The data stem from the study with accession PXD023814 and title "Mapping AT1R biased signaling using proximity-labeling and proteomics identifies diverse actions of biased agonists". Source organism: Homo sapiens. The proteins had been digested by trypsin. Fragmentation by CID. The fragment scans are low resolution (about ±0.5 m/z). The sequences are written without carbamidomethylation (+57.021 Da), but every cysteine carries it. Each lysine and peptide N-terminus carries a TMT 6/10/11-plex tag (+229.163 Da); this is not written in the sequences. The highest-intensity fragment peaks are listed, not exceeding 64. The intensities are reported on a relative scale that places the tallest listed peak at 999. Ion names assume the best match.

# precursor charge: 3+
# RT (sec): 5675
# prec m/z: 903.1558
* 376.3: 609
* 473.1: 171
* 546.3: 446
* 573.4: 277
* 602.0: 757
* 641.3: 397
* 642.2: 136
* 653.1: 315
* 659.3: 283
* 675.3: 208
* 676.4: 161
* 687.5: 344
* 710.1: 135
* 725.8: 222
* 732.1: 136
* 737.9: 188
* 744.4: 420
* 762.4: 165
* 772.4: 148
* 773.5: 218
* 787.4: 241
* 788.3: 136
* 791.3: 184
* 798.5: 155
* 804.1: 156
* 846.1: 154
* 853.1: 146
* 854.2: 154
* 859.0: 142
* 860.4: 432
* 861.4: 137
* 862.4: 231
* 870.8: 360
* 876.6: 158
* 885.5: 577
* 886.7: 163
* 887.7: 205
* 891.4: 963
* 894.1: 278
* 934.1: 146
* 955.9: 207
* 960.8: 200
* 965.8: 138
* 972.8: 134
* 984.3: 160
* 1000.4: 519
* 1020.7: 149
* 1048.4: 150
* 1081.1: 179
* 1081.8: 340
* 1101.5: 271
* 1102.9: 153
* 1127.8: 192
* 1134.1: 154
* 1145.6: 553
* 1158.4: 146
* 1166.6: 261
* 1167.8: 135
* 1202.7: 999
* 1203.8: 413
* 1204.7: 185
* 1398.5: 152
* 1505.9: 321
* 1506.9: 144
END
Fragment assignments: 376.3 (y1), 546.3 (y3), 573.4 (y8^2+), 602.0 (y9^2+), 641.3 (y4-H2O), 642.2 (y4-H2O iso1), 659.3 (y4), 744.4 (b11-H2O^2+ or a4), 772.4 (b4), 787.4 (y5), 788.3 (y5 iso1), 804.1 (y13^2+), 887.7 (b14^2+), 960.8 (b15^2+), 1000.4 (b6), 1081.8 (b17^2+), 1101.5 (b7), 1145.6 (y8), 1166.6 (b19^2+), 1202.7 (y9), 1203.8 (y9 iso1)
Peptide candidates:
  NWIEEVTGM(+15.99)SIGPNFQLGLK (prob. 0.99)
PTMs: oxidation on M9 | Backbone bonds with an ion: 10 of 19 | Source protein: Calponin-3 (CNN3, Q15417) | Position in protein: 34-53 | Taxon: Homo sapiens | Measured neutral mass: 2706.446 Da | Order not shown by the fragments: N1-E4, E5-V6, G8-I11, P13-N14, G18-L19